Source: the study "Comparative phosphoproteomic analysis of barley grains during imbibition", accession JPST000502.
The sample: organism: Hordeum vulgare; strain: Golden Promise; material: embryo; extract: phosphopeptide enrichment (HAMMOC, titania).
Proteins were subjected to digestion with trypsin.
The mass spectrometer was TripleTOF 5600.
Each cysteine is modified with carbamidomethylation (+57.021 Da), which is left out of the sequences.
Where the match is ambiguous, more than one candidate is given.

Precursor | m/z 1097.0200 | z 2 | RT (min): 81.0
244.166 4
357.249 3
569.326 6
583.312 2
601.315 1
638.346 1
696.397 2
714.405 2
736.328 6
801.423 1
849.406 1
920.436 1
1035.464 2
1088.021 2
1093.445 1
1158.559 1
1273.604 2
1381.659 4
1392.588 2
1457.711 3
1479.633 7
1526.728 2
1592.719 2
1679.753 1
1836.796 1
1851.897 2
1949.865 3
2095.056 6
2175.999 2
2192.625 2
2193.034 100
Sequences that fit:
- IALDTSISNNEDALS[+79.9663]PDLPK, probability 50%
- LALDTSISNNEDALS[+79.9663]PDLPK, probability 50%
Mass alone cannot separate the I and L versions.
Peak identities for the leading candidate: 244.166 [y2], 357.249 [y3], 569.326 [y5], 583.312 [b6-H2O], 601.315 [b6], 638.346 [y6-H3PO4], 696.397 [b7-H2O], 714.405 [b7], 736.328 [y6], 801.423 [b8], 849.406 [y7], 920.436 [y8], 1035.464 [y9], 1088.021 [precursor-H2O²⁺], 1158.559 [b11], 1273.604 [b12], 1381.659 [y13-H3PO4], 1392.588 [y12], 1457.711 [b14], 1479.633 [y13], 1526.728 [b15-H3PO4], 1592.719 [y14], 1679.753 [y15], 1836.796 [b17], 1851.897 [b18-H3PO4], 1949.865 [b18], 2193.034 [precursor]